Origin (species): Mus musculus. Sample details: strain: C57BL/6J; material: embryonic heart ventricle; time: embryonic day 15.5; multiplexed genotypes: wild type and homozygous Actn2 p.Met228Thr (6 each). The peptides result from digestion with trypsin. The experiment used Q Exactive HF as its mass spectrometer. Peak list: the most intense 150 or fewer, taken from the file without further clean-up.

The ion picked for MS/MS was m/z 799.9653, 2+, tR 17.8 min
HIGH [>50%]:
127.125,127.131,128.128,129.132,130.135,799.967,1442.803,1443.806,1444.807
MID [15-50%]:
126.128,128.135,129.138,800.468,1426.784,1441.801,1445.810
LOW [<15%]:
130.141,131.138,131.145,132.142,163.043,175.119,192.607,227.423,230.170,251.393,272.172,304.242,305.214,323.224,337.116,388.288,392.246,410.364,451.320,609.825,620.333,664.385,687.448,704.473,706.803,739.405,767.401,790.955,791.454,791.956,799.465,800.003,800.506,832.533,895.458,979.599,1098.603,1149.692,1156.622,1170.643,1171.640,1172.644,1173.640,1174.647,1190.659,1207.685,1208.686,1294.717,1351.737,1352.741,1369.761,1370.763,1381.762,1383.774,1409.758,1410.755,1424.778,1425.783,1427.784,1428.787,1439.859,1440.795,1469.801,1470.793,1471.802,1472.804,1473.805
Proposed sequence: (tmtpro)-SNNFQK(tmtpro)PR
Certainty: 90%
Mods: a TMTpro tag on the N-terminus and a TMTpro tag on K6
Theoretical neutral mass: 1597.9186 Da
Precursor mass error: -1.6 ppm
Matched intensity: 59%
Bond coverage: 6 of 7
Observed mass: 1597.916 Da
Assigned peaks:
y1+ 175.12
y2+ 272.17
y3+ 704.47
y4+ 832.53
y5+ 979.60
y7+ 1207.69
b1+ 392.25
b3+ 620.33
b4+ 767.40
b5+ 895.46
b6++ 664.39
y3-NH3+ 687.45
y7-NH3+ 1190.66
a4+ 739.41
prec-H2O++ 790.96
prec-NH3++ 791.45
prec++ 799.97
tag ion 305.21
tag reporter 126.13
tag reporter 127.13
tag reporter 127.13
tag reporter 128.13
tag reporter 128.14
tag reporter 129.13
tag reporter 129.14
tag reporter 130.14
tag reporter 130.14
tag reporter 131.14
tag reporter 131.15
tag reporter 132.14
prec-NH3++ isotope 791.96
prec++ isotope 800.47
y7+ isotope 1208.69